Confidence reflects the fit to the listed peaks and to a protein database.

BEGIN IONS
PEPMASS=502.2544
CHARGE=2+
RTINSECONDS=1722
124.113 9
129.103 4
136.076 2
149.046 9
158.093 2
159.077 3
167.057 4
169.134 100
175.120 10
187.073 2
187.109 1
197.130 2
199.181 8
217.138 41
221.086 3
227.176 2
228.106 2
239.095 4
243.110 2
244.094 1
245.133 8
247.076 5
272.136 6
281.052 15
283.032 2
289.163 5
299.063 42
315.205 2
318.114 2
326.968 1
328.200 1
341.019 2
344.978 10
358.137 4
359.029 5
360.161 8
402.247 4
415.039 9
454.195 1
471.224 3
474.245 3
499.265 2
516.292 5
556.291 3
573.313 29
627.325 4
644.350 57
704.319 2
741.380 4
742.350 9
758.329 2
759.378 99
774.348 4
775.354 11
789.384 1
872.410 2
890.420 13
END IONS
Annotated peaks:
759.378	y7
644.350	y6
217.138	a2
573.313	y5
890.420	y8
175.120	y1
742.350	y7-NH3
245.133	b2
360.161	b3
272.136	y2-NH3
516.292	y4
289.163	y2
247.076	internal MD
402.247	y3
627.325	y6-NH3
358.137	internal DAGN
556.291	y5-NH3
159.077	internal DA-CO
499.265	y4-NH3
187.073	internal DA
158.093	y1-NH3
318.114	internal MDA
243.110	internal AGN
872.410	y8-H2O
244.094	internal DAG
ID: LMDAGNINR (confidence 99%)
Modified residues: none; Calculated monoisotopic mass: 1002.4917 Da; Error: +2.6 ppm; Share of listed intensity explained: 55%; Organism: Homo sapiens; Residues the ladder does not order: none

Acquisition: Derived from Homo sapiens. Fragmentation by HCD.